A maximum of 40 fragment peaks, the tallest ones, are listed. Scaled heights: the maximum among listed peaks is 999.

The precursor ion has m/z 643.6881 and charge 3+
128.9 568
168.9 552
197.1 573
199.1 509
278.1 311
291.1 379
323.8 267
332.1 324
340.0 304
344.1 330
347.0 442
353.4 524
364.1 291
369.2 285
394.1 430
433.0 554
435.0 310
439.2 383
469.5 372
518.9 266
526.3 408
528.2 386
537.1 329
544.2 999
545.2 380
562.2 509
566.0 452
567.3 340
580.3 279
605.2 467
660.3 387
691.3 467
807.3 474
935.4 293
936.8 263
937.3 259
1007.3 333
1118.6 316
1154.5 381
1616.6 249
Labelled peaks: 291.1 y3 +SGK; 433.0 y5 +AA; 660.3 y7 +VQ; 807.3 y8 +F; 935.4 y9 +Q; 580.3 b5; 128.9 y1-18; 197.1 a2; 562.2 b10^2+ or b5-18
What it could be:
* [Gln->pyro-Glu]-QILIEPVFAQFVQAASGK, probability 0.90
Error: +0.9 ppm | Explained intensity: 25% | Species: Trichodesmium erythraeum | Stretches of unproven order: Q1-E5, P6-A9, V12-Q13, S16-K18

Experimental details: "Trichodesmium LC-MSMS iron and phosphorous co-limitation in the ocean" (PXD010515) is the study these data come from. The sample was prepared from Trichodesmium erythraeum IMS101. Conditions of this sample: strain: IMS101. The protease here was trypsin. The instrument in this experiment was Orbitrap Fusion. Low-resolution MS/MS; allow 0.5 m/z on fragment masses.